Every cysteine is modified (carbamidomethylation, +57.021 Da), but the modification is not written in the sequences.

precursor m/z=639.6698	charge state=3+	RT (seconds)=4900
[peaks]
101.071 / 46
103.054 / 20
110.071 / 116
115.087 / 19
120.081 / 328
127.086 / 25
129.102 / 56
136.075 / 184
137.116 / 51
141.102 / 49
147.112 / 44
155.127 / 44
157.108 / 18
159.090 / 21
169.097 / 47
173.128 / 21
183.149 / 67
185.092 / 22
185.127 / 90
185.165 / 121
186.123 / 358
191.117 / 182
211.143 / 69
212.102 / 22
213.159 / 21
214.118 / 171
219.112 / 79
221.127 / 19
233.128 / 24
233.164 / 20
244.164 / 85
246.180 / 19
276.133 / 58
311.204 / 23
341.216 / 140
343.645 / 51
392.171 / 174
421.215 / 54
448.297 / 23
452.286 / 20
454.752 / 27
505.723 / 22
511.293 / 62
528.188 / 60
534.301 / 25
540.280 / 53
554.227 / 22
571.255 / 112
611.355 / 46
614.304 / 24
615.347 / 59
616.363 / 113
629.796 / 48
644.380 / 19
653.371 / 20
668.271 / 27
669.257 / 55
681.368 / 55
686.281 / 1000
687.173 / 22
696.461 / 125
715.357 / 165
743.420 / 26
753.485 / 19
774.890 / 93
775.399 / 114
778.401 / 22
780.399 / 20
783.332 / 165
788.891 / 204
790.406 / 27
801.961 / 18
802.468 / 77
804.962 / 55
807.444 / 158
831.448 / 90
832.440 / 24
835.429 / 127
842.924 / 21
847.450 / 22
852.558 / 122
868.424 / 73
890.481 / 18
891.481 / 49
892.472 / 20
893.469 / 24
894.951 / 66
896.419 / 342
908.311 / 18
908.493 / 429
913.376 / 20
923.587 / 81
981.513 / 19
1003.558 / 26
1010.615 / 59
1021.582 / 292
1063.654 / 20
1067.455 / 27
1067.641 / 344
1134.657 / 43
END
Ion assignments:
  147.112 y1
  244.164 y2
  341.216 y3
  644.380 y5
  807.444 y6
  908.493 y7
  454.752 y7 2+
  1021.582 y8
  511.293 y8 2+
  1134.657 y9
  616.363 y10 2+
  571.255 b5
  686.281 b6
  343.645 b6 2+
  783.332 b7
  392.171 b7 2+
  896.419 b8
  715.357 b12 2+
  788.891 b13 2+
  129.102 y1-H2O
  890.481 y7-H2O
  1003.558 y8-H2O
  554.227 b5-NH3
  668.271 b6-H2O
  669.257 b6-NH3
  868.424 a8
  183.149 int. PL-CO
  211.143 int. PL
  421.215 int. TYR
  534.301 int. LTYR
  101.071 immonium Q
  120.081 immonium F
  136.075 immonium Y
Candidates:
1) RQNGDDPLLTYRFPPK (confidence 99%)
Calculated monoisotopic mass: 1915.9904 Da
Mass error: -1.5 ppm
From protein: Prelamin-A/C (LMNA, P02545)
Organism: Homo sapiens
Order not fixed by the main ion series: R1-D5

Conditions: The sample was obtained from Homo sapiens. Sample conditions: material: cultured cells; method: SILAC triplex (light, medium, heavy), Q Exactive HCD DDA; mixed cell types: embryonic stem cells, embryonic stem cell-derived MSC, bone marrow-derived MSC; extract: chromatin-bound protein fraction; fraction: 12. The protease here was trypsin. Peptides were fragmented with HCD.